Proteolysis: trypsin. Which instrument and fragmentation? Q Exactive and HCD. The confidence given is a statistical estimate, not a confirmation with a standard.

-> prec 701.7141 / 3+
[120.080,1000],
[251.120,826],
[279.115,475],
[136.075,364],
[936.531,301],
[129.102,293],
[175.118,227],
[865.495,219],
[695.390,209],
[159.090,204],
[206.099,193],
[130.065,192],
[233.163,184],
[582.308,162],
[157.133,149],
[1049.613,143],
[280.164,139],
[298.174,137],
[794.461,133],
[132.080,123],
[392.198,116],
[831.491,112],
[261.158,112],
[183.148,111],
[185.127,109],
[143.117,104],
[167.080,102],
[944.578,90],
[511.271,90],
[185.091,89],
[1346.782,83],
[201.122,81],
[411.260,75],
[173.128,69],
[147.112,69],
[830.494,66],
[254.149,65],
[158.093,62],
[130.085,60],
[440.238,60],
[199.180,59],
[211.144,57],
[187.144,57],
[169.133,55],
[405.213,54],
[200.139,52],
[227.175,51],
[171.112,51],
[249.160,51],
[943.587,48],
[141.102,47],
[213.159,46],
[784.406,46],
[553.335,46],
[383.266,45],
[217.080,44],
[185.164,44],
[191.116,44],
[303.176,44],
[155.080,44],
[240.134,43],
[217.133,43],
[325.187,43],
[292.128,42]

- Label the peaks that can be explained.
  175.118 y1 +R, 303.176 y2 +Q, 440.238 y3 +H, 511.271 y4 +A, 582.308 y5 +A, 695.390 y6 +I, 794.461 y7 +V, 865.495 y8 +A, 936.531 y9 +A, 1049.613 y10 +L, 279.115 b2 +MF, 392.198 b3 +L, 158.093 y1-NH3, 251.120 a2, 143.117 internal AV-CO, 157.133 internal LA-CO, 171.112 internal AV, 173.128 internal SL-CO, 185.127 internal LA, 185.164 internal VI-CO, 199.180 internal LL-CO, 201.122 internal SL, 213.159 internal VI, 227.175 internal LL, 233.163 internal FL-CO, 261.158 internal FL, 120.080 Imm-F

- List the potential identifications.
  MFLFSDP[Oxidation]SLLAAVIAAHQR (0.85)

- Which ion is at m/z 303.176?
  That's y2 at m/z 303.176, in other words the last 2 residues (QR), charge 1+.

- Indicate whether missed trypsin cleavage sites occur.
  No missed sites.